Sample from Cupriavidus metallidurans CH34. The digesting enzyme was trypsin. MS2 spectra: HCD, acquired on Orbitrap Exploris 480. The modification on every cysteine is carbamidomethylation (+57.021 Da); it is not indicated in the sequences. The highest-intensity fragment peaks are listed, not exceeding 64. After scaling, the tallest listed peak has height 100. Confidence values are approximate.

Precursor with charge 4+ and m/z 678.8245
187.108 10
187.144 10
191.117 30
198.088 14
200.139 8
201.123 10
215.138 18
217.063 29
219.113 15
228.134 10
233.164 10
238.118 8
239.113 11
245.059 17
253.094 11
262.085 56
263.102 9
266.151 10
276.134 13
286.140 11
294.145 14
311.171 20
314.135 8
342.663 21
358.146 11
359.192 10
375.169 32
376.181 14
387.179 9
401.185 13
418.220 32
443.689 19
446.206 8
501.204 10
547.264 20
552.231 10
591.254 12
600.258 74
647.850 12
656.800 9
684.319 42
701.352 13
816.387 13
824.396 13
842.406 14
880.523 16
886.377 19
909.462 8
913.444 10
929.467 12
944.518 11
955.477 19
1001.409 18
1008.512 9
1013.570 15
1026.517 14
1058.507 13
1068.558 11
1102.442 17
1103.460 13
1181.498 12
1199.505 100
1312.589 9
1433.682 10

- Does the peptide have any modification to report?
  Yes, the peptide carries oxidation on M1.

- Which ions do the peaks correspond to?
  y3 +WGR at 418.220; y4 +E at 547.264; y5 +H at 684.319; y5^2+ at 342.663; y7 +SD at 886.377; y7^2+ at 443.689; y8 +D at 1001.409; y8^2+ at 501.204; y9 +T at 1102.442; y10 +P at 1199.505; y10^2+ at 600.258; y11 +I at 1312.589; y11^2+ at 656.800; b2 +M[Oxidation]N at 262.085; b3 +L at 375.169; b4 +A at 446.206; y10-H2O at 1181.498; y10-H2O^2+ at 591.254; b2-CH4SO at 198.088; b2-NH3 at 245.059; b3-CH4SO at 311.171; b3-NH3 at 358.146; internal-TL-CO at 187.144; internal-NL-CO at 200.139; internal-TL at 215.138; internal-NL at 228.134; internal-HT at 239.113; internal-DH at 253.094; internal-FD at 263.102; internal-PTD at 314.135

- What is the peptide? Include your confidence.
  - M[Oxidation]NLALFDLDHTLIPTDSDHEWGR	99%
Probable second peptide in the scan: FAGIDVFDIELDARDPDK [z=3] - b2 at 219.113; b3 at 276.134; y3 at 359.192; y6 at 701.352; y7 at 816.387; y8 at 929.467; y9 at 1058.507; y12 at 1433.682